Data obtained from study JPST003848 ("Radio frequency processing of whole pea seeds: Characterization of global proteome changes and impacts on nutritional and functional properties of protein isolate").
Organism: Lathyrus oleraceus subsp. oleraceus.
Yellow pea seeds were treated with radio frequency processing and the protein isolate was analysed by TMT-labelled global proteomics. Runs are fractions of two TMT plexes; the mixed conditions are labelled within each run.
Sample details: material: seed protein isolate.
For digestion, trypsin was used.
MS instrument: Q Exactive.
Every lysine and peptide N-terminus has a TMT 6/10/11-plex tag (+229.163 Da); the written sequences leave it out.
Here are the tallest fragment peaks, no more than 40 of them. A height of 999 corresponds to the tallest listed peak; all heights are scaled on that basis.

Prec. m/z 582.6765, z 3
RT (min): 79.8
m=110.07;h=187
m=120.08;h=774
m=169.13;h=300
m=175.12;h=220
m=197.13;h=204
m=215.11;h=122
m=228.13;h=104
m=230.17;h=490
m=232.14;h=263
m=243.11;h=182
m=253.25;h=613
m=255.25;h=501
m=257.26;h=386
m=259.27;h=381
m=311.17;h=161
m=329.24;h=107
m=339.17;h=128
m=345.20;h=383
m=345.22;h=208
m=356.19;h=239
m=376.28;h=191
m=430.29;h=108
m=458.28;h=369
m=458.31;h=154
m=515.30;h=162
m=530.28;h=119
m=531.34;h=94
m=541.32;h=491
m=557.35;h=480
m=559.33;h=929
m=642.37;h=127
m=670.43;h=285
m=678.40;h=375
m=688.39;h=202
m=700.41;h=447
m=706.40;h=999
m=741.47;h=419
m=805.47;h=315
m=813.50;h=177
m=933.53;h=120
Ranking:
1) DLTFVQLNQLIGR [secure, 99%]
Monoisotopic mass: 1745.0039 Da
Precursor mass error: +2.2 ppm
Matched intensity: 62%
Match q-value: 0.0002
Organism: Pisum sativum
Peak labels: 175.12 y1 +R, 232.14 y2 +G, 345.22 y3 +I, 458.31 y4 +L, 700.41 y6 +NQ, 813.50 y7 +L, 345.20 b1 +D, 458.28 b2 +L, 559.33 b3 +T, 706.40 b4 +F, 805.47 b5 +V, 933.53 b6 +Q, 215.11 y2-NH3, 541.32 b3-H2O, 688.39 b4-H2O, 430.29 a2, 531.34 a3, 678.40 a4, 228.13 int VQ, 243.11 int NQ, 356.19 int QLN, 120.08 immonium F, 230.17 intact tag